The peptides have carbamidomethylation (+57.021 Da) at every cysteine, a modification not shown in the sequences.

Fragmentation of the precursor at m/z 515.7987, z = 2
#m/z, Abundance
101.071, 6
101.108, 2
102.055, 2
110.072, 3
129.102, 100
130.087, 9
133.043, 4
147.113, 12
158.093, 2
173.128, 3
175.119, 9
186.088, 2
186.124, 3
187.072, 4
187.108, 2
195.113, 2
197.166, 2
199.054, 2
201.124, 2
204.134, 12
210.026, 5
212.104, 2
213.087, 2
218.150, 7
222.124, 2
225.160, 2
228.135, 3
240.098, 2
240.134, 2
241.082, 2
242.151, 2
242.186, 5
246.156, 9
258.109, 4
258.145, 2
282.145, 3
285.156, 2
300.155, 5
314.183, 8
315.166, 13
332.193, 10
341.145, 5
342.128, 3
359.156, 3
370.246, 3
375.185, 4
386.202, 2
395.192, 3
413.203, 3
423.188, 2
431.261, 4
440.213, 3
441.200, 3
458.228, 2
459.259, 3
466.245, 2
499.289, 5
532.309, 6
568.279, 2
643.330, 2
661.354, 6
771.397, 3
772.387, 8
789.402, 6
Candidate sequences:
1. LKQETVQGK (0.99)
Chemical formula: C44H79N13O15
Calculated monoisotopic mass: 1029.5819 Da
Mass error: +1.0 ppm
Intensity explained: 69%
Bonds covered: 8 of 8
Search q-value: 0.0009
Protein match: Spectrin beta chain (beta-Spec, Q00963)
Protein positions: 276-284
Measured neutral mass: 1029.583 Da
Stretches of unproven order: none
Peak labels: y1 +K at 147.113, y2 +G at 204.134, y3 +Q at 332.193, y4 +V at 431.261, y5 +T at 532.309, y6 +E at 661.354, y7 +Q at 789.402, y8²⁺ +K at 459.259, b2 +LK at 242.186, b3 +Q at 370.246, b4 +E at 499.289, y1-H2O at 129.102, y1-NH3 at 130.087, y2-H2O at 186.124, y2-NH3 at 187.108, y3-H2O at 314.183, y3-NH3 at 315.166, y5-NH3²⁺ at 258.145, y7-H2O at 771.397, y7-NH3 at 772.387, y7-H2O²⁺ at 386.202, b2-NH3 at 225.160, internal VQG at 285.156, internal QET-H2O at 341.145, internal QET at 359.156, internal QETV at 458.228, imm. Q at 101.071, imm. K at 101.108, imm. E at 102.055

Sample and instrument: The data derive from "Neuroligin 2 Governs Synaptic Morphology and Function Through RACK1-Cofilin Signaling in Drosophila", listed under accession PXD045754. The sample is from Drosophila melanogaster. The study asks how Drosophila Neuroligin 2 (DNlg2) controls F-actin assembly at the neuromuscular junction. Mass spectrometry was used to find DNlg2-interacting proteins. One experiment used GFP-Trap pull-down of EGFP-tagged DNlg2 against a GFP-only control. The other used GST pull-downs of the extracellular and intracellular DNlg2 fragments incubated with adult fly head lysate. Conditions of this sample: extract: affinity pull-down. The protease used was trypsin. Acquisition: HCD on Q Exactive.